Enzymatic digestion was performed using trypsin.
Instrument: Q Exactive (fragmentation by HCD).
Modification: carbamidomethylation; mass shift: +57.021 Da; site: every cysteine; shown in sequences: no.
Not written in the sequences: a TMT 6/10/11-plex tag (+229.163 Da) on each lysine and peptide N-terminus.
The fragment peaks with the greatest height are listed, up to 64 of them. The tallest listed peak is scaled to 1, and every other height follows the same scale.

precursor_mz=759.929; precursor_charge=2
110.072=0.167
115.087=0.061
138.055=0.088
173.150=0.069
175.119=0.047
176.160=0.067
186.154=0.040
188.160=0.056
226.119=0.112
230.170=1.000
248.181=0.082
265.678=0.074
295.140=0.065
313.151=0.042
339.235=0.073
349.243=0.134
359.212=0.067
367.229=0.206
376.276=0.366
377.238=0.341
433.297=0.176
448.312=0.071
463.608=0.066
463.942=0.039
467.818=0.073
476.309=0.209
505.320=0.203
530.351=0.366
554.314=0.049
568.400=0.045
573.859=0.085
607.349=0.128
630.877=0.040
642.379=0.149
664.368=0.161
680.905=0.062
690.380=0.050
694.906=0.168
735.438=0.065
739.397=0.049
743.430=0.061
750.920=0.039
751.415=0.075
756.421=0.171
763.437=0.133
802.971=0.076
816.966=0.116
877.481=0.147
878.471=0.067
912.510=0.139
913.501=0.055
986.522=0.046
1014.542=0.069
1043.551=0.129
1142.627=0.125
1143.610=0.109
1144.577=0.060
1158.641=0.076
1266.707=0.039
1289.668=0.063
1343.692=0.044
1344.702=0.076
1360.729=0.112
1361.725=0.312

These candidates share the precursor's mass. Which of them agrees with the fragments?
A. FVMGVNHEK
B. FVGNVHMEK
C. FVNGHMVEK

Answer: A

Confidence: firm
Peak labels: 230.170 -> cleaved tag; 376.276 -> y1; 377.238 -> b1; 476.309 -> b2; 505.320 -> y2; 756.421 -> y4; 110.072 -> imm(H); 664.368 -> b4; 642.379 -> y3; 877.481 -> b6; 912.510 -> y6; 349.243 -> a1; 763.437 -> b5; 1043.551 -> y7; 607.349 -> b3; 1142.627 -> y8; 751.415 -> parent-NH3^2; 448.312 -> a2; 1014.542 -> b7; 735.438 -> a5; 739.397 -> y4-NH3; 750.920 -> parent-H2O^2